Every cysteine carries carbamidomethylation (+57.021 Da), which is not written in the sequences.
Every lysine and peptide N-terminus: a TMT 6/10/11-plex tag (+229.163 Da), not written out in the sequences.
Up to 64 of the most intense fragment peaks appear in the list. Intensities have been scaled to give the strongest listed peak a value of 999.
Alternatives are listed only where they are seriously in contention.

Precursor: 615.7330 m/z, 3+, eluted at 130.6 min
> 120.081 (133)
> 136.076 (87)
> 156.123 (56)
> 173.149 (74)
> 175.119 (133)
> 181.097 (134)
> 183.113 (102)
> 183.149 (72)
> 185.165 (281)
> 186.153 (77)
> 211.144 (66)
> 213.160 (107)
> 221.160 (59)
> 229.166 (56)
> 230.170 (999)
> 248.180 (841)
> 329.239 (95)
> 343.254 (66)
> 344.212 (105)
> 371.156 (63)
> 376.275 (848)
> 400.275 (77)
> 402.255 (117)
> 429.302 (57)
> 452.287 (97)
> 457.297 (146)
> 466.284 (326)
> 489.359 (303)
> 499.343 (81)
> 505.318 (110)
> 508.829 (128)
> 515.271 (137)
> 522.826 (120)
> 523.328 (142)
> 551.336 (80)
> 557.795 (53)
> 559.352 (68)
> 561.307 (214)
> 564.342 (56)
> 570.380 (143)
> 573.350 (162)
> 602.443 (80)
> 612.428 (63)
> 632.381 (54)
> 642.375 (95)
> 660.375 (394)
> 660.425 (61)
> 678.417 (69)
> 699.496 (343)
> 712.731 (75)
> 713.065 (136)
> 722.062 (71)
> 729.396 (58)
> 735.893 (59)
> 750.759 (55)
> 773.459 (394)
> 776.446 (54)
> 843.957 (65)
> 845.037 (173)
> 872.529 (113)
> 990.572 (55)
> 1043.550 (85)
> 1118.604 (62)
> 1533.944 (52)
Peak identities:
230.170,cleaved tag
376.275,y(1)
699.496,y(4)
466.284,b(4)++
489.359,y(2)
573.350,b(6)++
523.328,b(5)++ iso1
522.826,b(5)++
402.255,b(3)++
602.443,y(3)
678.417,b(8)++
564.342,b(6)-H2O++
Ranked matches:
- SKEQLTPLIK picked at isotope +1 | 90%
- IKELGM(+15.99)LIPK | 5%
PTMs: only the fixed ones; Chemical formula: C76[13C]12H153N16[15N]3O22; Matched intensity: 37%; Precursor neutral mass: 1844.177 Da (M+1 peak); Order taken from the database: S1-E3

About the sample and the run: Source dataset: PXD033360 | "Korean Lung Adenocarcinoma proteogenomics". The specimen is from Homo sapiens. The sample: material: lung tissue; clinical group: never-smoker lung adenocarcinoma without EGFR or ALK alteration; extract: tryptic peptides, high-pH reversed-phase fraction, global proteome; fraction: 21. Enzymatic digestion was performed using trypsin. The instrument was Q Exactive, and the fragmentation method was HCD.